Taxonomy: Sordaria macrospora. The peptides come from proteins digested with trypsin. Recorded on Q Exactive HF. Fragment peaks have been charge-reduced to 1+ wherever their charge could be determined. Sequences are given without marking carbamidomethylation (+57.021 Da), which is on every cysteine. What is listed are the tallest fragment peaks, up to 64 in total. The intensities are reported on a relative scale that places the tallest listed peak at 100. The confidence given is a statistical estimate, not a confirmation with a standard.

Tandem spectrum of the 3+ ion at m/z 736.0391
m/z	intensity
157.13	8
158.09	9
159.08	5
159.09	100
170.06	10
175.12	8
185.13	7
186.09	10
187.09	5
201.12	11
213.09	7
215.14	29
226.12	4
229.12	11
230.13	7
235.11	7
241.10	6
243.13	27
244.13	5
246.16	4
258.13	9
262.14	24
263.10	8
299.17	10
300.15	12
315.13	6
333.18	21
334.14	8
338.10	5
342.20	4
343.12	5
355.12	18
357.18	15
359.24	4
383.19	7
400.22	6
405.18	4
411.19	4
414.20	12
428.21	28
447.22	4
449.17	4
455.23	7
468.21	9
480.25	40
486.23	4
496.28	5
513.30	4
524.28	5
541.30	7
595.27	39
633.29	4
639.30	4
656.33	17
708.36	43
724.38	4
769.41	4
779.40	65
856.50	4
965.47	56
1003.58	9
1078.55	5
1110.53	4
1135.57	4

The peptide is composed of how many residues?
Peptide length = 21 residues.

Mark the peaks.
262.14 y2 +DK, 333.18 y3 +A, 480.25 y4 +F, 595.27 y5 +D, 708.36 y6 +I, 779.40 y7 +A, 965.47 y8 +W, 1078.55 y9 +L, 243.13 b2 +LE, 357.18 b3 +N, 428.21 b4 +A, 541.30 b5 +I, 656.33 b6 +D, 769.41 b7 +I, 244.13 y2-18, 411.19 b4-17, 524.28 b5-17, 639.30 b6-17, 215.14 a2, 400.22 a4, 513.30 a5, 157.13 int AI-28, 158.09 int NA-28, 185.13 int AI, 186.09 int NA, 201.12 int ID-28, 229.12 int ID, 230.13 int WA-28, 235.11 int DF-28, 258.13 int WA, 263.10 int DF, 299.17 int NAI, 300.15 int AID, 315.13 int ENA, 334.14 int DFA, 342.20 int IDI, 414.20 int NAID, 447.22 int AIDF, 449.17 int DFAD, 486.23 int WAID, 159.09 imm(W)

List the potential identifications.
LENAIDIGTGSGLWAIDFADK - 99%

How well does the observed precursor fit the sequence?
The mass error is 0.0 ppm, as the calculated m/z is 736.0391.

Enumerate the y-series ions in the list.
y2, y3, y4, y5, y6, y7, y8 and y9.

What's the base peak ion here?
The signal at m/z 159.09 corresponds to imm(W), namely the immonium ion of tryptophan.